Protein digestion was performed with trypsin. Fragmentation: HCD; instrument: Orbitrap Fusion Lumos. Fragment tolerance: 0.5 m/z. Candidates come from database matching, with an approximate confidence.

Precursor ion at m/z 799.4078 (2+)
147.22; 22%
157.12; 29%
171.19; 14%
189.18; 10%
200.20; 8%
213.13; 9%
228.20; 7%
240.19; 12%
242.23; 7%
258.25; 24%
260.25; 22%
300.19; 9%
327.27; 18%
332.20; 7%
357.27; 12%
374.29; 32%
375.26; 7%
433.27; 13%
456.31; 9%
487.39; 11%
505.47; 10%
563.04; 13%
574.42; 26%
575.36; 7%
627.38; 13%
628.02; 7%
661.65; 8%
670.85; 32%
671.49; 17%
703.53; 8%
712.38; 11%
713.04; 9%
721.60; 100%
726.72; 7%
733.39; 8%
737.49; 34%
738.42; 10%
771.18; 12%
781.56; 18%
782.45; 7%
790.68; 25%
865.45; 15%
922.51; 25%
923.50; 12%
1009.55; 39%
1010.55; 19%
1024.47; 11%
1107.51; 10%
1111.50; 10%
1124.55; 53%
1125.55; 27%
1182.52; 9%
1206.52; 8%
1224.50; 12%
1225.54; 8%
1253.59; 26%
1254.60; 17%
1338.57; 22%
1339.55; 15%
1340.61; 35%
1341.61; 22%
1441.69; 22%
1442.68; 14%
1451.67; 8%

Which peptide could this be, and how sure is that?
{"GVTSEDSGKYSINIK": "high, 99%"}

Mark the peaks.
- 721.60: y13(2+)
- 1124.55: y10
- 1009.55: y9
- 1340.61: y12
- 737.49: y6
- 670.85: y12(2+)
- 374.29: y3
- 157.12: b2
- 1125.55: y10 isotope
- 1253.59: y11
- 574.42: y5
- 790.68: parent-H2O(2+)
- 922.51: y8
- 258.25: b3
- 260.25: y2
- 1341.61: y12 isotope
- 1441.69: y13
- 1338.57: b13
- 147.22: y1
- 1010.55: y9 isotope
- 327.27: b4-H2O
- 1254.60: y11 isotope
- 865.45: y7
- 1339.55: b13 isotope
- 1442.68: y13 isotope
- 433.27: y7(2+)
- 563.04: y10(2+)
- 627.38: y11(2+)
- 923.50: y8 isotope
- 357.27: y3-NH3
- 1224.50: b12
- 240.19: b3-H2O
- 487.39: y4
- 712.38: y13-H2O(2+)
- 1024.47: b10
- 738.42: y6 isotope
- 1111.50: b11
- 505.47: y9(2+)
- 1107.51: y10-NH3
- 456.31: b5-H2O
- 733.39: b8
- 1206.52: b12-H2O
- 1225.54: b12 isotope
- 1451.67: b14
- 375.26: y3 isotope
- 575.36: y5 isotope
- 242.23: y2-H2O